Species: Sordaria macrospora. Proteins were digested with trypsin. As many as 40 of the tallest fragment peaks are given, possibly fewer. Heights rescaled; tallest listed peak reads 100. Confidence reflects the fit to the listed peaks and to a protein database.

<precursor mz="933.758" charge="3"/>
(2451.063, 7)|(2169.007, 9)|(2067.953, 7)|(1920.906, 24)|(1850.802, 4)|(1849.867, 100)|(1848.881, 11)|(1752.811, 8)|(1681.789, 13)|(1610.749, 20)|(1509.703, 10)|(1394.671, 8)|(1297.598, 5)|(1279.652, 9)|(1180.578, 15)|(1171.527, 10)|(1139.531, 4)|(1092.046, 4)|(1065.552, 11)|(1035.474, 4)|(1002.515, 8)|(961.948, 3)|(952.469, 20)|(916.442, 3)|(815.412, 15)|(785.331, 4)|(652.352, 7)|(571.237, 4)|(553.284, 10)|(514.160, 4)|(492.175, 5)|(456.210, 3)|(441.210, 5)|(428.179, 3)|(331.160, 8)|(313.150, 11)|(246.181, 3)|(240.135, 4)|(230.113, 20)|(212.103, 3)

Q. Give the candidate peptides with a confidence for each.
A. SAATQGDTM[Oxidation]APAATDDVDLHYVC[Carbamidomethyl]FVK, 0.99

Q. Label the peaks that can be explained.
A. 1849.867 is y16 | 1920.906 is y17 | 952.469 is y7 | 230.113 is b3 | 1610.749 is y13 | 815.412 is y6 | 1180.578 is y9 | 1681.789 is y14 | 1065.552 is y8 | 313.150 is b4-H2O | 553.284 is y4 | 1509.703 is y12 | 1279.652 is y10 | 2169.007 is y19 | 1394.671 is y11 | 331.160 is b4 | 1752.811 is y15 | 652.352 is y5 | 2067.953 is y18 | 2451.063 is y22-H2O | 441.210 is b5-H2O | 240.135 is internal-APA | 571.237 is internal-PAATDD | 246.181 is y2 | 916.442 is y16-H2O²⁺ | 456.210 is internal-PAATD | 212.103 is b3-H2O

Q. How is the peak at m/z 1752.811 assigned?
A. The peak at m/z 1752.811 is the ion y15, which here means the last 15 residues (AATDDVDLHYVCFVK), charge 1+.

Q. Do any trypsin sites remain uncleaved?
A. Missed cleavages: none.

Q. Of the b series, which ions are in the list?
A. b3 and b4.

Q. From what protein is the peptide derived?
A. Ubiquitin carboxyl-terminal hydrolase (SMACR_00977, A0A8S8ZP99), residues 167 to 192.